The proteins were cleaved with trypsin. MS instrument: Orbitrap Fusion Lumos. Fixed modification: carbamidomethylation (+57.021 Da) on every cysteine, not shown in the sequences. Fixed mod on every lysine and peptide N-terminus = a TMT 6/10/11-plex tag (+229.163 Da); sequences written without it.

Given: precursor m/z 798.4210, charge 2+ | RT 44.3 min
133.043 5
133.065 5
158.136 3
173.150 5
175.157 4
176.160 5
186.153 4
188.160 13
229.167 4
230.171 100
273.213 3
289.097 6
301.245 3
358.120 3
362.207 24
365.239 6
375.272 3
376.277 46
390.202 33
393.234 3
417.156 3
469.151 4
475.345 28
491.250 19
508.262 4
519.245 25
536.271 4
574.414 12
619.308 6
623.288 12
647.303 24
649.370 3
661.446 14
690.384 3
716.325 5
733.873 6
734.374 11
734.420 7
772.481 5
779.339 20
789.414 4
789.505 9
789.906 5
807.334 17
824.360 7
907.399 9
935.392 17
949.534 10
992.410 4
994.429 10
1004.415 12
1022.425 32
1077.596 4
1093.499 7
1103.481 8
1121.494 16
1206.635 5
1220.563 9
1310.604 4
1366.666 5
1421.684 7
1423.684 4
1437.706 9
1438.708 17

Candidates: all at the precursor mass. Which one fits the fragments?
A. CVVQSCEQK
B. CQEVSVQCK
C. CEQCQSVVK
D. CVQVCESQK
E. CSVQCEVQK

The answer is CEQCQSVVK, option C. The number of matched b and y ions is 4 for A, 6 for B, 16 for C, 4 for D and 4 for E.

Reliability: almost certain, 99%
What each peak is: imm. C(cam) = 133.043, tag ion = 230.171, internal QC = 289.097, a(1) = 362.207, y(1) = 376.277, b(1) = 390.202, internal QCQ = 417.156, y(2) = 475.345, a(2) = 491.250, b(2) = 519.245, y(3) = 574.414, a(3) = 619.308, b(3) = 647.303, y(4) = 661.446, y(5)-NH3 = 772.481, a(4) = 779.339, precursor-H2O^2 = 789.414, y(5) = 789.505, precursor-NH3^2 = 789.906, b(4) = 807.334, a(5) = 907.399, b(5) = 935.392, y(6) = 949.534, a(6) = 994.429, b(6)-H2O = 1004.415, b(6) = 1022.425, y(7) = 1077.596, a(7) = 1093.499, b(7)-H2O = 1103.481, b(7) = 1121.494, y(8) = 1206.635, b(8) = 1220.563